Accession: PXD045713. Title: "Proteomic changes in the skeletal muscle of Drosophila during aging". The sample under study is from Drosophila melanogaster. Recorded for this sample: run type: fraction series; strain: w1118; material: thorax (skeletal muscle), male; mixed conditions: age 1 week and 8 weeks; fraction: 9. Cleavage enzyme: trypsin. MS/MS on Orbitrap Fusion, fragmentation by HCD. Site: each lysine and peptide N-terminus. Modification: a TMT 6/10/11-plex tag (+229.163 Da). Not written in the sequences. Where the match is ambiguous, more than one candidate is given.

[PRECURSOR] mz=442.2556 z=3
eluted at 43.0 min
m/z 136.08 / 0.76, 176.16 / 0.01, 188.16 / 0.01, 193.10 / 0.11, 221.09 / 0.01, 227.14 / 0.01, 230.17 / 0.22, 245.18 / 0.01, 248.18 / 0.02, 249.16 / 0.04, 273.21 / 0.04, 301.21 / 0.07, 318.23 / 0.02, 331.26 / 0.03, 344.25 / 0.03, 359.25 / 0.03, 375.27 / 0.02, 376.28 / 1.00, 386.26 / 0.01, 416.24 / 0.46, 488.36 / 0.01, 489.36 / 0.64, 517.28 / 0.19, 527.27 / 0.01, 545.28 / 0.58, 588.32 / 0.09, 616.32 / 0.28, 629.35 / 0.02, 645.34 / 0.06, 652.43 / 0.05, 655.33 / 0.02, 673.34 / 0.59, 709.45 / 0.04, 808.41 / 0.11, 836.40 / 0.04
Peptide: ADEAGYLK (prob. 99%)
Theoretical neutral mass: 1323.7440 Da
Explained intensity: 96%
Cleavages seen: 7 of 7
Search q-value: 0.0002
Explained peaks:
mz,ion
136.08,imm Y
193.10,int(GY-CO)
221.09,int(GY)
230.17,cleaved tag
245.18,y2^2+
273.21,a1
301.21,b1
359.25,y1-NH3
376.28,y1
416.24,b2
489.36,y2
517.28,a3
527.27,b3-H2O
545.28,b3
588.32,a4
616.32,b4
645.34,a5
652.43,y3
655.33,b5-H2O
673.34,b5
709.45,y4
808.41,a6
836.40,b6